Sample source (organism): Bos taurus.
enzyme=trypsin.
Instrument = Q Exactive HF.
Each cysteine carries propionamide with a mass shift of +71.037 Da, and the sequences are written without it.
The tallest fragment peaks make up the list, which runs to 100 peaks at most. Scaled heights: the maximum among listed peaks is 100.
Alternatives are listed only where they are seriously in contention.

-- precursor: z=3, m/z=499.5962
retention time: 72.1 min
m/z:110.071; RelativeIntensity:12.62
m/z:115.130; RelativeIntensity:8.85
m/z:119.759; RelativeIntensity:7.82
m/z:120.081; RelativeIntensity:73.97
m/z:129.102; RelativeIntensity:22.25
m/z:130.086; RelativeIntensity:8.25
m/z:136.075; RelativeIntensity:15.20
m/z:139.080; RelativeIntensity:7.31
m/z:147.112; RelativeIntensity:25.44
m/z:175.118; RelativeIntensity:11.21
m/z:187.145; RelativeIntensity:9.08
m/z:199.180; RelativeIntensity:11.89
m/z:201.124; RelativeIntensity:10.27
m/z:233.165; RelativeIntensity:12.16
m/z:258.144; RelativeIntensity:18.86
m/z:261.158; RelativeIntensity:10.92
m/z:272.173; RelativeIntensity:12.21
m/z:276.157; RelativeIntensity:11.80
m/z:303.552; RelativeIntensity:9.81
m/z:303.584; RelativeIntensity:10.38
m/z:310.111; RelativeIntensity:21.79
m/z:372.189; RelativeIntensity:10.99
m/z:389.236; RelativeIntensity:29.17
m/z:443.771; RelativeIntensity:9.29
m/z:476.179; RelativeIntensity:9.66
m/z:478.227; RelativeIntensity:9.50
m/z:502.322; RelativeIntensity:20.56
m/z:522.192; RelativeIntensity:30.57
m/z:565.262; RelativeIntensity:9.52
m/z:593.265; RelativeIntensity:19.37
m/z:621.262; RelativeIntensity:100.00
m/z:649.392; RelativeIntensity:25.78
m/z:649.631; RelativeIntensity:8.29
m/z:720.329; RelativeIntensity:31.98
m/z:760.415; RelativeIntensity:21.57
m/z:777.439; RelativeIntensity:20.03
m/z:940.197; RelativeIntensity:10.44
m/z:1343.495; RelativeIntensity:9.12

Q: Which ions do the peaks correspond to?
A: 147.112 -> y1, 276.157 -> y2, 389.236 -> y3, 502.322 -> y4, 649.392 -> y5, 777.439 -> y6, 310.111 -> b3, 522.192 -> b5, 621.262 -> b6, 720.329 -> b7, 129.102 -> y1-H2O, 130.086 -> y1-NH3, 258.144 -> y2-H2O, 760.415 -> y6-NH3, 593.265 -> a6, 233.165 -> int. FL-CO, 261.158 -> int. FL, 110.071 -> imm. H, 120.081 -> imm. F

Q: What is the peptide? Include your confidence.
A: {"N(deam)GHPDVVQFLLEK": 0.95}

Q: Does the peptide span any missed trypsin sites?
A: Missed cleavages: none.

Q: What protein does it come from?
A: NAD-capped RNA hydrolase NUDT12 (NUDT12, A0AAF6ZDK8), residues 56 to 68.

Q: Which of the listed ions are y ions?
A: y1, y2, y3, y4, y5 and y6.